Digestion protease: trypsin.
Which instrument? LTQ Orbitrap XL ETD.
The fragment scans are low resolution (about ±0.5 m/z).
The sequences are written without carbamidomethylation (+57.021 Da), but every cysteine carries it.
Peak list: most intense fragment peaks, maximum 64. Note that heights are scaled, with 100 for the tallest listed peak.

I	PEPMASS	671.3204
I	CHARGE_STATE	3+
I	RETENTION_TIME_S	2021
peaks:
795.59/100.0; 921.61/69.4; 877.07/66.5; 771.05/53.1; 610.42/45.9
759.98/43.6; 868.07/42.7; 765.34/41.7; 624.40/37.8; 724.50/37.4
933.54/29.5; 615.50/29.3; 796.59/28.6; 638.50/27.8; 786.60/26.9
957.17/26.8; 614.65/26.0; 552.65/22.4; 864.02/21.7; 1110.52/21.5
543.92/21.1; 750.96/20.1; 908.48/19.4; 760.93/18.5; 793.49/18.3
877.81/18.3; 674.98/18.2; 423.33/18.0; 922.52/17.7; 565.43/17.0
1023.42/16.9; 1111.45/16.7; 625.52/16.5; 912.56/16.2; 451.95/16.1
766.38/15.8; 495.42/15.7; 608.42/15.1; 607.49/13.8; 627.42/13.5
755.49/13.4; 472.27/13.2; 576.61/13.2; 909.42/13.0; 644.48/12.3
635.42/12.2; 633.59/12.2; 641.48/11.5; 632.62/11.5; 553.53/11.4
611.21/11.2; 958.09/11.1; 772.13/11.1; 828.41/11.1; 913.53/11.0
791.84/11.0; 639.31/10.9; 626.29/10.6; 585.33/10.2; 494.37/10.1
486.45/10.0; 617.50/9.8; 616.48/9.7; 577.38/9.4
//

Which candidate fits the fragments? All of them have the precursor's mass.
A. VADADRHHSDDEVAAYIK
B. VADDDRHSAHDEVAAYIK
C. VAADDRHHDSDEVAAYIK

Result: A, VADADRHHSDDEVAAYIK. Count the b and y ions that match: 25 for A, 16 for B and 22 for C.

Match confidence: confident
Peak identities:
- 423.33: y3
- 494.37: y4
- 565.43: y5
- 793.49: y7
- 908.48: y8
- 1023.42: y9
- 1110.52: y10
- 624.40: y11^2
- 771.05: y13^2
- 828.41: y14^2
- 864.02: y15^2
- 921.61: y16^2
- 957.17: y17^2
- 472.27: b5
- 765.34: b7
- 451.95: b8^2
- 495.42: b9^2
- 610.42: b11^2
- 674.98: b12^2
- 724.50: b13^2
- 759.98: b14^2
- 795.59: b15^2
- 877.07: b16^2
- 933.54: b17^2
- 868.07: b16-H2O^2
- 552.65: b10^2 or y14^3
- 766.38: b7 iso1
- 909.42: y8 iso1
- 1111.45: y10 iso1